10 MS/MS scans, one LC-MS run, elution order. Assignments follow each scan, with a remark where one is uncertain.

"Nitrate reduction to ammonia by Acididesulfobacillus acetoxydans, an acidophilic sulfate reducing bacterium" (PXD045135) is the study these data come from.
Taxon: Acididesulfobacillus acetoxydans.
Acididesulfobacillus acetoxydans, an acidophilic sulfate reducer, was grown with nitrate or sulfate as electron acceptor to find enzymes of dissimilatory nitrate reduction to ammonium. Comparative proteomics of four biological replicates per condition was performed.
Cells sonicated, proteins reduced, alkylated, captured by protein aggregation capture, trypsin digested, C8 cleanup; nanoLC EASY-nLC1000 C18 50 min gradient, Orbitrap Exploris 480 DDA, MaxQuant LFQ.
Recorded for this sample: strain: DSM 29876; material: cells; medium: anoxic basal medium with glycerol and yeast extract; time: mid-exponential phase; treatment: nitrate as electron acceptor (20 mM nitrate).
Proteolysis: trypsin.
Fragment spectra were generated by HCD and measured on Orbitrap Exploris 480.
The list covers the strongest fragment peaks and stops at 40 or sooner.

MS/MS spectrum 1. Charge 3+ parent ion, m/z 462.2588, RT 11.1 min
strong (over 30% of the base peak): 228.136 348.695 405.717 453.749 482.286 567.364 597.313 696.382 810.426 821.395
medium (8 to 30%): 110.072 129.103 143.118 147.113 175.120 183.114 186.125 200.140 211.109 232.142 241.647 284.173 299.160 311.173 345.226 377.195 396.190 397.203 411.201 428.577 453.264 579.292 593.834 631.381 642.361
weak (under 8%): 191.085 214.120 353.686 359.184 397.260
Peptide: TPDRGQVSVNIAK - 0.90
PTMs: none | Theoretical neutral mass: 1383.7470 Da | Explained intensity: 10% | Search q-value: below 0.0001 | Protein's organism: Acididesulfobacillus acetoxydans | Precursor neutral mass: 1383.755 Da
Peak assignments: 642.361 = y12 2+, 129.103 = y1-H2O, 147.113 = y1, 428.577 = y12 3+, 593.834 = y11 2+, 200.140 = y2-H2O, 631.381 = y6

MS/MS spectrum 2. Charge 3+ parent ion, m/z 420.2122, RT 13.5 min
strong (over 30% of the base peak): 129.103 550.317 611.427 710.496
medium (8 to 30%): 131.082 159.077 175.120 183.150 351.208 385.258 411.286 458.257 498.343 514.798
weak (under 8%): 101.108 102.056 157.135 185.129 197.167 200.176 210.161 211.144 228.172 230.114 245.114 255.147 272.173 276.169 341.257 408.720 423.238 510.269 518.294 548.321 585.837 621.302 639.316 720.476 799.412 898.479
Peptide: QGPHSLESFTR - 0.90
PTMs: none | Theoretical neutral mass: 1257.6102 Da | Explained intensity: 7% | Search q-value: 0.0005 | Protein's organism: Acididesulfobacillus acetoxydans | Precursor neutral mass: 1257.615 Da
Peak assignments: 175.120 = y1, 255.147 = a3, 510.269 = y4, 276.169 = y2, 639.316 = y5, 423.238 = y3, 102.056 = Imm-E, 621.302 = y5-H2O, 245.114 = b5-H2O 2+
Probably co-isolated: KVLILPR, charge 2, m/z 419.80; its peaks: 228.172 = b2, 272.173 = y2, 341.257 = b3, 385.258 = y3, 498.343 = y4, 611.427 = y5, 710.496 = y6

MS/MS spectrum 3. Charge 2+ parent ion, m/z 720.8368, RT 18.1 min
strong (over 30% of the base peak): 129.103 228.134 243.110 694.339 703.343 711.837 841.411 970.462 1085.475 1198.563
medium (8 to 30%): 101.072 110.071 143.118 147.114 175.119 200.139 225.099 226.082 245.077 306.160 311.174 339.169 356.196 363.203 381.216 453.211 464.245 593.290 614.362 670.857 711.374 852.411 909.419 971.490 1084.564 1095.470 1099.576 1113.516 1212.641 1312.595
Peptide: QNIDEFTETTSR - 0.99
PTMs: none | Theoretical neutral mass: 1439.6529 Da | Explained intensity: 65% | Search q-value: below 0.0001 | Protein's organism: Acididesulfobacillus acetoxydans | Precursor neutral mass: 1439.659 Da
Peak assignments: 711.837 = precursor-H2O 2+, 1085.475 = y9, 694.339 = y6, 841.411 = y7, 970.462 = y8, 1198.563 = y10, 243.110 = b2, 228.134 = int. NI, 175.119 = y1, 464.245 = y4, 245.077 = int. DE, 225.099 = b2-H2O, 593.290 = y5, 356.196 = b3, 453.211 = b4-H2O, 339.169 = b3-NH3, 200.139 = int. NI-CO, 226.082 = b2-NH3, 101.072 = a1, 1312.595 = y11, 363.203 = y3

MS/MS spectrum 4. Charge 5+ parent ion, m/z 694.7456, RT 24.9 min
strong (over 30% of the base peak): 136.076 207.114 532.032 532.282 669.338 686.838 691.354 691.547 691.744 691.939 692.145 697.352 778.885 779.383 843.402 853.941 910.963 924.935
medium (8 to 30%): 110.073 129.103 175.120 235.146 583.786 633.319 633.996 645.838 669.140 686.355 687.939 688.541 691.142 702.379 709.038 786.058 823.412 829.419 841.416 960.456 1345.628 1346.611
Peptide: EFRPLSQEQDDPKNTSGHLDEMVRSELRR - 0.60
Precursor neutral mass: 3468.692 Da
Peak assignments: 691.354 = precursor-NH3 5+, 702.379 = y11 2+, 691.142 = precursor-H2O 5+, 645.838 = y10 2+, 709.038 = y18 3+, 841.416 = b7-NH3, 175.120 = y1, 110.073 = Imm-H, 1345.628 = b11, 633.996 = y16 3+

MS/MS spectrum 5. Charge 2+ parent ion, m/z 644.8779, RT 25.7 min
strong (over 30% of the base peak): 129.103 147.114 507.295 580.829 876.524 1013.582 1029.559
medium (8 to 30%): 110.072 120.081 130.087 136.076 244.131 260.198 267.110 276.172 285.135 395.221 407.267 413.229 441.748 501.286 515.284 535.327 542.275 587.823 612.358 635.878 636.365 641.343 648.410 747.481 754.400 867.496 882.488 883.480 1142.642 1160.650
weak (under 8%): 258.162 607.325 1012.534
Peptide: KFHEVLQFLK - 0.99
PTMs: none | Theoretical neutral mass: 1287.7339 Da | Explained intensity: 88% | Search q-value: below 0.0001 | Protein's organism: Acididesulfobacillus acetoxydans | Precursor neutral mass: 1287.741 Da
Peak assignments: 507.295 = y8 2+, 129.103 = y1-H2O, 1013.582 = y8, 876.524 = y7, 147.114 = y1, 580.829 = y9 2+, 1029.559 = b8, 515.284 = b8 2+, 747.481 = y6, 110.072 = Imm-H, 120.081 = Imm-F, 1160.650 = y9, 882.488 = b7, 130.087 = y1-NH3, 260.198 = y2, 441.748 = b7 2+, 648.410 = y5, 636.365 = precursor-NH3 2+, 1142.642 = b9, 407.267 = y3, 413.229 = b3, 276.172 = b2, 641.343 = b5, 535.327 = y4, 285.135 = int. FH, 395.221 = b3-H2O, 267.110 = int. HE, 635.878 = precursor-H2O 2+, 542.275 = b4, 1012.534 = b8-NH3, 258.162 = b2-H2O

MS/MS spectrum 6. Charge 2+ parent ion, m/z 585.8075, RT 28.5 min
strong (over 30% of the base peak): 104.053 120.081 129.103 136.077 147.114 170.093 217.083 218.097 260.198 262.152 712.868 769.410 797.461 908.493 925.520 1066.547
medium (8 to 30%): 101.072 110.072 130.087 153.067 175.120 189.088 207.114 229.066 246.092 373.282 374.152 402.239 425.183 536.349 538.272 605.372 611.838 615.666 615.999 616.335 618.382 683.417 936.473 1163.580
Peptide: NMQNFYLLK - 0.99
PTMs: none | Theoretical neutral mass: 1169.5903 Da | Explained intensity: 58% | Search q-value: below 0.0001 | Protein's organism: Acididesulfobacillus acetoxydans | Precursor neutral mass: 1169.600 Da
Peak assignments: 925.520 = y7, 218.097 = a2, 120.081 = Imm-F, 797.461 = y6, 129.103 = y1-H2O, 908.493 = y7-NH3, 147.114 = y1, 104.053 = Imm-M, 260.198 = y2, 136.077 = Imm-Y, 373.282 = y3, 536.349 = y4, 683.417 = y5, 246.092 = b2, 101.072 = Imm-Q, 425.183 = int. NFY, 130.087 = y1-NH3, 538.272 = int. NFYL, 229.066 = b2-NH3, 374.152 = b3

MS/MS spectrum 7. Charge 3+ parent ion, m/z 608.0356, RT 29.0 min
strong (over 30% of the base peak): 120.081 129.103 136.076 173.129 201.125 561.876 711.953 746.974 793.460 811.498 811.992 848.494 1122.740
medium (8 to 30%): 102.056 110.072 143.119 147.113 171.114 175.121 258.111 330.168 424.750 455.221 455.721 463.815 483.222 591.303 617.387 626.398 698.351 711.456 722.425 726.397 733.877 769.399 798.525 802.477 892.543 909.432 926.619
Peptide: SLEAGLEPVKLNVVVVR - 0.99
PTMs: none | Theoretical neutral mass: 1821.0724 Da | Explained intensity: 57% | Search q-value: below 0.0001 | Protein's organism: Acididesulfobacillus acetoxydans | Precursor neutral mass: 1821.085 Da
Peak assignments: 173.129 = a2, 561.876 = y10 2+, 811.992 = y15 2+ M+1, 201.125 = b2, 811.498 = y15 2+, 746.974 = y14 2+, 1122.740 = y10, 711.953 = y13 2+ M+1, 711.456 = y13 2+, 798.525 = y7, 617.387 = y11-H2O 2+, 143.119 = int. GL-CO, 175.121 = y1, 330.168 = b3, 626.398 = y11 2+, 102.056 = Imm-E, 171.114 = int. GL, 258.111 = int. EAG, 802.477 = y15-H2O 2+, 926.619 = y8, 463.815 = y8 2+

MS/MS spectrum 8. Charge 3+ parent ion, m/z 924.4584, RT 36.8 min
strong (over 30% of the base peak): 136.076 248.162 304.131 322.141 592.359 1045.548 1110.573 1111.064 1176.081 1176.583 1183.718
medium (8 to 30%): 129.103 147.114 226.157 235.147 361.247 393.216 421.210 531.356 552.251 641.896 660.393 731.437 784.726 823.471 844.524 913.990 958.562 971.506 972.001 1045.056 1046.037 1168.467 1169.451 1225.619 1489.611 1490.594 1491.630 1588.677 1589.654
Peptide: GTYVMMFDHYEDVPKNIAEGIITK - 0.99
PTMs: none | Theoretical neutral mass: 2770.3346 Da | Explained intensity: 81% | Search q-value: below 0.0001 | Protein's organism: Acididesulfobacillus acetoxydans | Precursor neutral mass: 2770.353 Da
Peak assignments: 1176.583 = y20 2+ M+1, 136.076 = Imm-Y, 304.131 = b3-H2O, 592.359 = y11 2+, 1176.081 = y20 2+, 1045.548 = y18 2+ M+1, 1183.718 = y11, 322.141 = b3, 248.162 = y2, 1110.573 = y19 2+, 129.103 = y1-H2O, 1588.677 = b13, 958.562 = y9, 421.210 = b4, 1489.611 = b12, 1045.056 = y18 2+, 913.990 = y16 2+, 641.896 = y12 2+, 731.437 = y7, 972.001 = y17 2+ M+1, 361.247 = y3, 226.157 = int. PK, 531.356 = y5, 393.216 = a4, 971.506 = y17 2+, 1225.619 = y21 2+, 552.251 = b5, 844.524 = y8, 660.393 = y6, 147.114 = y1

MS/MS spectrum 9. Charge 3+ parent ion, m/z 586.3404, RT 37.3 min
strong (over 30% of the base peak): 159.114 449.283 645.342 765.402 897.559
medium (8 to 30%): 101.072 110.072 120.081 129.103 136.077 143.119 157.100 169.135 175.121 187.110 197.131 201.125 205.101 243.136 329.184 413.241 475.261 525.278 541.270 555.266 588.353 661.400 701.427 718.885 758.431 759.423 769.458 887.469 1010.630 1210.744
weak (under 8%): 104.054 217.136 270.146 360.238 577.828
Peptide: SVTMQSLIPVLLDGRK - 0.99
PTMs: none | Theoretical neutral mass: 1755.9917 Da | Explained intensity: 54% | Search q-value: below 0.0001 | Protein's organism: Acididesulfobacillus acetoxydans | Precursor neutral mass: 1755.999 Da
Peak assignments: 897.559 = y8, 159.114 = a2, 449.283 = y8 2+, 701.427 = y6, 187.110 = b2, 129.103 = y1-H2O, 588.353 = y5, 1010.630 = y9, 1210.744 = y11, 201.125 = int. VT, 101.072 = Imm-Q, 475.261 = y4, 197.131 = int. PV, 661.400 = y12-NH3 2+, 329.184 = int. QSL, 169.135 = int. PV-CO, 360.238 = y3, 270.146 = b3-H2O, 104.054 = Imm-M
Probably co-isolated: GLLEIPEMLR, charge 2, m/z 585.84; its peaks: 175.121 = y1, 413.241 = b4, 645.342 = y5, 758.431 = y6, 887.469 = y7

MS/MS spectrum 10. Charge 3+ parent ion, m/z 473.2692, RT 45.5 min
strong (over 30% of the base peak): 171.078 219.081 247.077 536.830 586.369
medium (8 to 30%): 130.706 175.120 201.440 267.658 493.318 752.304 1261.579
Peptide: DMVSLLLSDLRR - 0.90
PTMs: none | Theoretical neutral mass: 1416.7759 Da | Explained intensity: 75% | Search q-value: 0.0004 | Protein's organism: Acididesulfobacillus acetoxydans | Precursor neutral mass: 1416.786 Da
Peak assignments: 536.830 = y9 2+, 586.369 = y10 2+, 219.081 = a2, 247.077 = b2, 493.318 = y8 2+, 175.120 = y1